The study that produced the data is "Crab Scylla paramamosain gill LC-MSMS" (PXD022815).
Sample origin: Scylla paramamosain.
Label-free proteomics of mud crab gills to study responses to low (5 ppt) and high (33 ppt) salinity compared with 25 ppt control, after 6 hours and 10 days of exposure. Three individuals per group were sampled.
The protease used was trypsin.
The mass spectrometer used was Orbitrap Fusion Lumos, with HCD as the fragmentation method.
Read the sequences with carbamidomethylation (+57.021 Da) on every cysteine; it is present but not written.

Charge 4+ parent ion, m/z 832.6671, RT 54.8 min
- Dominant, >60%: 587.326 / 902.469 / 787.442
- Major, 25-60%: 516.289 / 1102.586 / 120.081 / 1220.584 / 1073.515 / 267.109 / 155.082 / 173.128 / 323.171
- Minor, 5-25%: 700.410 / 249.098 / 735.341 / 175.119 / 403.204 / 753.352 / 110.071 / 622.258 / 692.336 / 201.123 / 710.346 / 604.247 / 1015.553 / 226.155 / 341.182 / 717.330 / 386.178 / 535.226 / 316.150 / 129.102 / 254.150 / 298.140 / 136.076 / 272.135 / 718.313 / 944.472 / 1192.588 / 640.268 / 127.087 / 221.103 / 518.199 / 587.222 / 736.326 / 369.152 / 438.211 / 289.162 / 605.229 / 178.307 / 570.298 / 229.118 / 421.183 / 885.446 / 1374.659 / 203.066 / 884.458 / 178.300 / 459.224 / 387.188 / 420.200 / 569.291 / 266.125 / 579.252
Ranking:
- EHK(carb)DSLPPYTKEDLEFPGVSIDSIALNNR, fairly confident
Modified residues: carbamylation on K3 | Molecular formula: C146H227N39O50 | Calculated monoisotopic mass: 3326.6419 Da | Precursor error: -0.8 ppm | Share of listed intensity explained: 75% | Backbone bonds with an ion: 14 of 28 | Protein: Tyrosinase copper-binding domain-containing protein (O3P69_015363, A0AAW0T582) | Position in protein: 416-444 | Species: Scylla paramamosain | Measured neutral mass: 3326.639 Da | Stretches of unproven order: E1-H2, D4-S5, P7-V19
Peak identities: [(175.119, "y_1 +R"), (289.162, "y_2 +N"), (403.204, "y_3 +N"), (516.289, "y_4 +L"), (587.326, "y_5 +A"), (700.410, "y_6 +I"), (787.442, "y_7 +S"), (902.469, "y_8 +D"), (1015.553, "y_9 +I"), (1102.586, "y_10 +S"), (267.109, "b_2 +EH"), (438.211, "b_3 +K(carb)"), (640.268, "b_5 +DS"), (753.352, "b_6 +L"), (272.135, "y_2-NH3"), (386.178, "y_3-NH3"), (570.298, "y_5-NH3"), (884.458, "y_8-H2O"), (885.446, "y_8-NH3"), (249.098, "b_2-H2O"), (420.200, "b_3-H2O"), (421.183, "b_3-NH3"), (535.226, "b_4-H2O"), (622.258, "b_5-H2O"), (735.341, "b_6-H2O"), (736.326, "b_6-NH3"), (127.087, "internal PG-CO"), (155.082, "internal PG"), (173.128, "internal SL-CO"), (201.123, "internal SL"), (203.066, "internal DS"), (229.118, "internal DL"), (254.150, "internal PGV"), (298.140, "internal DSL-H2O"), (316.150, "internal DSL"), (341.182, "internal PGVS"), (387.188, "internal DSIA"), (459.224, "internal PPYT"), (569.291, "internal PGVSID"), (110.071, "imm. H"), (120.081, "imm. F"), (136.076, "imm. Y")]